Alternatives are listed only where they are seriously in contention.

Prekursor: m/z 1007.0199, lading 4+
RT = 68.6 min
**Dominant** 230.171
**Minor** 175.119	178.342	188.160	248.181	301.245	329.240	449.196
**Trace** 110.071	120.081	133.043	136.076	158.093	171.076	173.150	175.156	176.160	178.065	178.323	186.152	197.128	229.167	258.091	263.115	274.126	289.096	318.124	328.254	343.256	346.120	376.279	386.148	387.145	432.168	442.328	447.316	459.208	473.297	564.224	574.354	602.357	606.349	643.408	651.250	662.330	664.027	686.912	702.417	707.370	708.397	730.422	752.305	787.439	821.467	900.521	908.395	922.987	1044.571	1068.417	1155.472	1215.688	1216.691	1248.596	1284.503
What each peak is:
  175.119 y1 +R
  449.196 y3 +NC(cam)
  564.224 y4 +D
  651.250 y5 +S
  752.305 y6 +T
  908.395 y8 +GV
  1068.417 y9 +C(cam)
  1155.472 y10 +S
  1284.503 y11 +E
  329.240 b1 +(tmt)-V
  442.328 b2 +L
  602.357 b3 +C(cam)
  730.422 b4 +Q
  787.439 b5 +G
  900.521 b6 +L
  686.912 b8^2+ +K(tmt)D
  922.987 b12^2+
  158.093 y1-NH3
  318.124 y2-NH3
  432.168 y3-NH3
  301.245 a1
  574.354 a3
  702.417 a4
  346.120 int. C(cam)QG
  459.208 int. LC(cam)QG
  133.043 C(cam) immonium
  230.171 cleaved tag
ID: (tmt)-VLC(cam)QGLK(tmt)DSPC(cam)QLEALK(tmt)LESC(cam)GVTSDNC(cam)R
Match confidence: 0.99
PTMs: a TMT 6/10/11-plex tag on the N-terminus, carbamidomethylation on C3, a TMT 6/10/11-plex tag on K7, carbamidomethylation on C11, a TMT 6/10/11-plex tag on K17, carbamidomethylation on C21 and carbamidomethylation on C28
Elemental formula: C159[13C]12H289N44[15N]3O55S4
Precursor mass error: +1.1 ppm
Share of listed intensity explained: 61%
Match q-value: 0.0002
Source protein: Ribonuclease inhibitor (RNH1, P13489)
Taxon: Homo sapiens
Observed mass: 4024.050 Da

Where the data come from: Species sampled: Homo sapiens. The sample: material: lower extremity artery. The protease here was trypsin. Precursors were fragmented using HCD; instrument: TripleTOF 5600.